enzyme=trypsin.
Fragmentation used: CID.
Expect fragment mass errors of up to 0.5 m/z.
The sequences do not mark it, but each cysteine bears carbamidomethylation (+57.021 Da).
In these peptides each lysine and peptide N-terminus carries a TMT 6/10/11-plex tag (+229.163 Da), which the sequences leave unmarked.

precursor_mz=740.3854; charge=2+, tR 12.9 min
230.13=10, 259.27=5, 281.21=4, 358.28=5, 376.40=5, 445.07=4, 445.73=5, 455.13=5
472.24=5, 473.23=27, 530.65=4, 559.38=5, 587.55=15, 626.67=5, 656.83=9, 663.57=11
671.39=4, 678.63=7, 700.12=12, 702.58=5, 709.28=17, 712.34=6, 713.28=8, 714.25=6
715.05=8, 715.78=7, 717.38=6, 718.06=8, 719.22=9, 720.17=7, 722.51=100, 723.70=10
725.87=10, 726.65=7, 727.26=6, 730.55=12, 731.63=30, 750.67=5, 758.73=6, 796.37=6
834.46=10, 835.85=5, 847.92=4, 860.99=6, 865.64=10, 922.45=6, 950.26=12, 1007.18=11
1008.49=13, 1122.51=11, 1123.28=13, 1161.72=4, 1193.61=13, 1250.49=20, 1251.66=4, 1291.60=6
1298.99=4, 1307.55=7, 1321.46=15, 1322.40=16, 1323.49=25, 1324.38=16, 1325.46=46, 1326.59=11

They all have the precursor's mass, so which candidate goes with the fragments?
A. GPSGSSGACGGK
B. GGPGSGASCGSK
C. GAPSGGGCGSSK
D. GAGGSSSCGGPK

D; GAGGSSSCGGPK. A count of matched b and y ions gives 4 for A, 3 for B, 7 for C and 13 for D.

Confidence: almost certain, 99%
Ions assigned:
731.63,parent-H2O++
473.23,y2
587.55,y4
1193.61,y11
1008.49,y8
950.26,b9
1122.51,y10
1007.18,b10
834.46,y6
922.45,a9
559.38,b5
259.27,a1
472.24,b4
376.40,y1